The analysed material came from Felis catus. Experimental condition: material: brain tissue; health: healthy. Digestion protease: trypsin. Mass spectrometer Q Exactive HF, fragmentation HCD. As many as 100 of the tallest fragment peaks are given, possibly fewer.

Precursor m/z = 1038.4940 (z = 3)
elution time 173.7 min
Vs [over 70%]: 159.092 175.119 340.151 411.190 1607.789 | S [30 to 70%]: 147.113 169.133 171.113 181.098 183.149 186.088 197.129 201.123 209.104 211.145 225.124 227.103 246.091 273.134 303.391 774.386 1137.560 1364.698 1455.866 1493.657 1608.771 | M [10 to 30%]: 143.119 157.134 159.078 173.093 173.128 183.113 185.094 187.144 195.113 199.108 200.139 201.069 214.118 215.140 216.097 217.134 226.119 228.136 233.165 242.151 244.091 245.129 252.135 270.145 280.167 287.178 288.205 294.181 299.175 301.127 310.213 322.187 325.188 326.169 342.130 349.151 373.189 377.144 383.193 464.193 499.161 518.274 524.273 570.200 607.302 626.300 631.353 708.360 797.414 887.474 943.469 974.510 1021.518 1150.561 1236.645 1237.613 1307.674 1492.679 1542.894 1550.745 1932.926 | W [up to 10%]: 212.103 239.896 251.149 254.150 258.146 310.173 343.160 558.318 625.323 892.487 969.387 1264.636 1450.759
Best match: MNLNDFISMDPEVGWGAVYSLSEFVHR
Conf.: 99%
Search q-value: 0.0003 | Residues whose order the peaks leave open: M1-N2, L3-D10, P11-V13, S22-E23, F24-H26
Marked peaks: 159.092 is imm. W | 175.119 is y1 | 228.136 is int(GAV) | 246.091 is b2 | 301.127 is int(GWG) | 326.169 is int(PEV) | 342.130 is int(DPE) | 343.160 is int(LND) | 377.144 is int(NDF) | 383.193 is int(PEVG) | 558.318 is y4 | 774.386 is y6 | 887.474 is y7 | 974.510 is y8 | 1137.560 is y9 | 1236.645 is y10 | 1307.674 is y11 | 1364.698 is y12 | 1550.745 is y13 | 1607.789 is y14 | 1932.926 is y17